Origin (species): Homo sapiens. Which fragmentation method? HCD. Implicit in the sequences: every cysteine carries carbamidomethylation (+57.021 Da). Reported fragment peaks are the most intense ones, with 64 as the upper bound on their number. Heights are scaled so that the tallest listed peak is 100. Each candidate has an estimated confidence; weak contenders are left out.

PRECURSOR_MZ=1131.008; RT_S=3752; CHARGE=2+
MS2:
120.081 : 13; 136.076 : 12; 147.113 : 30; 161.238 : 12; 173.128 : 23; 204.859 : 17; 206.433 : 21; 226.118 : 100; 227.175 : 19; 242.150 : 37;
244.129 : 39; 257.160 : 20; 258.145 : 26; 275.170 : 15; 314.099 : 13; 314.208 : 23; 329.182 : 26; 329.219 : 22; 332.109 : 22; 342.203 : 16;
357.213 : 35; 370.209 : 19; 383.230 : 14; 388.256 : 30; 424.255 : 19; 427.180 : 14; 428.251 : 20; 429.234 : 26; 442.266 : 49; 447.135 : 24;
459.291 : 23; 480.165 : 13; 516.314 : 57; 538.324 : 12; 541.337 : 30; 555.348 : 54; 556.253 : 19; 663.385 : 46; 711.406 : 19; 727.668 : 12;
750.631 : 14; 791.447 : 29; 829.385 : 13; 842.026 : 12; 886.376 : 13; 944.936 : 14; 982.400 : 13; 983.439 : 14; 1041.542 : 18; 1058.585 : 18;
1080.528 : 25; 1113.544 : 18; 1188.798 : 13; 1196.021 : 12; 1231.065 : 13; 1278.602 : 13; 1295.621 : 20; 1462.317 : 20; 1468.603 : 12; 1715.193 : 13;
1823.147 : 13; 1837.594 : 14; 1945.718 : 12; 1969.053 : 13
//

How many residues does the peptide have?
A total of 20 residues.

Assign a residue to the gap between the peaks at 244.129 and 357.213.
The step is 113.084; leucine or isoleucine (L/I) has residue mass 113.084 and matches it.

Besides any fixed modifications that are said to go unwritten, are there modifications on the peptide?
Yes, the peptide is modified: carbamylation on the N-terminus.

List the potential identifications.
[Carbamyl]-SLLDSEDYNTCEGAFGALQK [0.99]

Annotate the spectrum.
* 226.118 = b(2)-H2O
* 516.314 = y(5)
* 442.266 = y(4)-NH3
* 663.385 = y(6)
* 244.129 = b(2)
* 242.150 = internal-LQ
* 357.213 = b(3)
* 388.256 = y(3)
* 147.113 = y(1)
* 791.447 = y(8)
* 429.234 = internal-LLDS
* 258.145 = y(2)-NH3
* 1080.528 = y(10)
* 447.135 = internal-DSED
* 459.291 = y(4)
* 329.219 = a(3)
* 332.109 = internal-DSE
* 1295.621 = y(12)
* 257.160 = y(2)-H2O
* 227.175 = internal-LL
* 370.209 = internal-GALQ
* 342.203 = internal-LLD
* 275.170 = y(2)
* 1278.602 = y(12)-NH3
* 886.376 = y(16)-H2O²⁺
* 314.099 = internal-DSE-H2O
* 120.081 = Imm-F
* 136.076 = Imm-Y

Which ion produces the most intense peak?
What appears at m/z 226.118 is b(2)-H2O, namely the first 2 residues (SL), charge 1+ after loss of water.

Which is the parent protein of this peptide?
Transportin-1 (TNPO1, Q92973), residues 143 to 162.

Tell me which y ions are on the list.
y1, y2, y3, y4, y5, y6, y8, y10 and y12.